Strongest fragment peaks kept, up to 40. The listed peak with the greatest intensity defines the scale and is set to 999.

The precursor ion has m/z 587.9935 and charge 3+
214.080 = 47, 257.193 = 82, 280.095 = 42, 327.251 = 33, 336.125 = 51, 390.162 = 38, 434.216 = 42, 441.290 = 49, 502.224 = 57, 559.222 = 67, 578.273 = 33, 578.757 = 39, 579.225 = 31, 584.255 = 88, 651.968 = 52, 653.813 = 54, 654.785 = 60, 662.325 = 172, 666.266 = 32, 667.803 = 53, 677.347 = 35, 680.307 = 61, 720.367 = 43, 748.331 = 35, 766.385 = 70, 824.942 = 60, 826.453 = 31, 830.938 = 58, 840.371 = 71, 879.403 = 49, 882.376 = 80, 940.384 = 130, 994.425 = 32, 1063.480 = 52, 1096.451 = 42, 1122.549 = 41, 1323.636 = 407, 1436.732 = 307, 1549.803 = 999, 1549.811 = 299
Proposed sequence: LVLLNSTSKEDSAEKK
Probability correct: 90%
Modified residues: none
Formula: C75H132N20O28
Theoretical neutral mass: 1760.9520 Da
Error: +3.8 ppm
Intensity explained: 53%
Taxon: Flavobacterium johnsoniae
Measured neutral mass: 1760.959 Da
What each peak is:
y6	677.35
y10	1122.55
y12	1323.64
y12++	662.33
y13	1436.73
y14	1549.80
y15++	824.94
y12-NH3++	653.81
int(NSTS)	390.16

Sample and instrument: Sampled organism(s): Flavobacterium johnsoniae. Peptides were produced with trypsin as the protease. Instrument | timsTOF Pro.